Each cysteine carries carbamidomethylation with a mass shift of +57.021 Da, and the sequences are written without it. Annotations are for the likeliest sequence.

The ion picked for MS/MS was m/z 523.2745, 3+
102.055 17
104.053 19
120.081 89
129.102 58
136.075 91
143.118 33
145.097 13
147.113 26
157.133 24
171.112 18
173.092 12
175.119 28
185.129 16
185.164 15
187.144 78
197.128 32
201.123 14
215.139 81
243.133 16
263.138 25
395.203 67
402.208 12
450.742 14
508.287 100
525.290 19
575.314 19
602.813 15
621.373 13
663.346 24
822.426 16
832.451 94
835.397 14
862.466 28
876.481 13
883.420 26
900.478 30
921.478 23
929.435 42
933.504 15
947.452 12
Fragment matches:
102.06	a1
120.08	imm F
136.08	imm Y
143.12	internal-LG-CO
171.11	internal-LG
175.12	y1
215.14	a2
243.13	b2
395.20	y3
508.29	y4
525.29	y9²⁺
621.37	y5
663.35	y11²⁺
921.48	y8
929.44	b8-H2O
947.45	b8
Proposed peptides:
* ELFEKANDILGYR - 99%
Molecular formula: C71H110N18O22
Theoretical neutral mass: 1566.8042 Da
Precursor mass error: -1.6 ppm
Bond coverage: 7 of 12
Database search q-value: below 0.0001
Neutral mass: 1566.802 Da
Residues the ladder does not order: E1-L2, F3-E4, A6-D8, G11-Y12

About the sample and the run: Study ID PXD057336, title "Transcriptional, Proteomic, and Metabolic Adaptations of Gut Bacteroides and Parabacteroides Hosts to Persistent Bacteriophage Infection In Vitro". Digestion of the proteins employed trypsin. Spectra from Orbitrap Exploris 480, fragmentation method HCD.